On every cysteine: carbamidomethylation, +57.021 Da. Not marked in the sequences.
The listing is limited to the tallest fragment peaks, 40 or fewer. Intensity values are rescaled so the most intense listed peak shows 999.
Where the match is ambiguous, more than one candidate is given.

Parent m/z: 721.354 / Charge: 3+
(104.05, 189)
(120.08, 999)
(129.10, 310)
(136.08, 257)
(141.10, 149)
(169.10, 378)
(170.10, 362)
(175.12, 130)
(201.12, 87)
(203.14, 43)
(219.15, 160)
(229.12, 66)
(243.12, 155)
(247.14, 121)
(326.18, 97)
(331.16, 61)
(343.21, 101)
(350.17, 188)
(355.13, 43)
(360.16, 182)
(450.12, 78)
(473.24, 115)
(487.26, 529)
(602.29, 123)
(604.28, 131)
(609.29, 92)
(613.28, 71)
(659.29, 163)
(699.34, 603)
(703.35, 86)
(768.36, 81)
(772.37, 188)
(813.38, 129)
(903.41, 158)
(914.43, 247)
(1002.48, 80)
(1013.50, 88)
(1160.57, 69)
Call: PAMPFDLMVFVTNPDGSPAR
ID confidence: 99%
Mods: none
Elemental formula: C97H148N24O28S2
Bonds covered: 13 of 19
Protein: Complement C3 (C3, A0A9L0RG95)
Species: Equus caballus
Stretches of unproven order: P1-A2, M3-D6, G16-S17, P18-A19
Labelled peaks:
- imm(M), 104.05
- imm(F), 120.08
- a2, 141.10
- b2, 169.10
- y1, 175.12
- internal-VT, 201.12
- internal-VF-CO, 219.15
- internal-DL, 229.12
- internal-VF, 247.14
- y3-NH3, 326.18
- y3, 343.21
- y7++, 350.17
- internal-PFD, 360.16
- internal-PFDL, 473.24
- y5, 487.26
- y6, 602.29
- internal-PFDLM, 604.28
- b6, 659.29
- y7, 699.34
- internal-PFDLMV, 703.35
- b7, 772.37
- y8, 813.38
- b8, 903.41
- y9, 914.43
- b9, 1002.48
- y10, 1013.50
- y11, 1160.57

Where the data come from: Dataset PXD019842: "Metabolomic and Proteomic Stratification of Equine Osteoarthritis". The sample analysed here came from Equus caballus. Synovial fluid treated with hyaluronidase and filtered; native or ProteoMiner-depleted; trypsin (plus Lys-C for depleted) digestion; nanoLC Q Exactive, 60, 90 or 120 min gradients. Digestion: trypsin. Instrument: Q Exactive.